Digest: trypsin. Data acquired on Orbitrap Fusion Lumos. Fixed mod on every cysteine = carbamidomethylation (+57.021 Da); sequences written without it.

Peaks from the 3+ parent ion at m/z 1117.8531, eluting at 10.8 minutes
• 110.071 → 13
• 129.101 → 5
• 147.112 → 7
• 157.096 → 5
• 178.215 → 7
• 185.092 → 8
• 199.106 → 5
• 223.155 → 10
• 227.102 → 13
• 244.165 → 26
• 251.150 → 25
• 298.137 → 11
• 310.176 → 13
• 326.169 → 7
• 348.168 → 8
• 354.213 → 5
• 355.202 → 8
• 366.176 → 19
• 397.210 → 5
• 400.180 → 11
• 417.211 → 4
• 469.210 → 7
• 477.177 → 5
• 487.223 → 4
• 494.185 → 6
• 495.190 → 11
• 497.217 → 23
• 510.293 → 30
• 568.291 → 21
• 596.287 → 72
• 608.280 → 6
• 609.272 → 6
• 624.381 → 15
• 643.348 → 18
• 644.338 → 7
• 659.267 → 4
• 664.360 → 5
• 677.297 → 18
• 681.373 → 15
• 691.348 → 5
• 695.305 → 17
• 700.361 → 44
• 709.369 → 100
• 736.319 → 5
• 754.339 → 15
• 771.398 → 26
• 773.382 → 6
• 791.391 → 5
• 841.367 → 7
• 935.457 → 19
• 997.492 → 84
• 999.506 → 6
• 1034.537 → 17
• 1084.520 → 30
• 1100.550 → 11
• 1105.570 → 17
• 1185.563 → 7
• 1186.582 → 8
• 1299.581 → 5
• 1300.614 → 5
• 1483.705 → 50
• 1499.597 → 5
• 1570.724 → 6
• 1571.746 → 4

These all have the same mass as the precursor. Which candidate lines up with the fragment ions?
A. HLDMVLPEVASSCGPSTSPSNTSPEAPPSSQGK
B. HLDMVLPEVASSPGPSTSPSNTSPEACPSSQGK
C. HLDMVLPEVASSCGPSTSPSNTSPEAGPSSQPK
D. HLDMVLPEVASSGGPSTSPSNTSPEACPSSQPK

C, peptide HLDMVLPEVASSCGPSTSPSNTSPEAGPSSQPK. Looking at matched b and y ions, we get 16 for A, 9 for B, 18 for C and 11 for D.

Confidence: very strong
What each peak is: imm H 110.071, y1-H2O 129.101, y1 147.112, internal-PS-CO 157.096, internal-PS 185.092, internal-PE-CO 199.106, a2 223.155, internal-PE 227.102, y2 244.165, b2 251.150, internal-PEA 298.137, internal-PEV 326.169, b3-H2O 348.168, y3-H2O 354.213, y3-NH3 355.202, b3 366.176, internal-PEVA 397.210, internal-PSNT 400.180, b4 497.217, a5 568.291, b5 596.287, y6 643.348, a6 681.373, b6-H2O 691.348, y7 700.361, b6 709.369, y8 771.398, b8 935.457, y10 997.492, b9 1034.537, y11 1084.520, b10 1105.570, y12 1185.563, y15 1483.705, y16 1570.724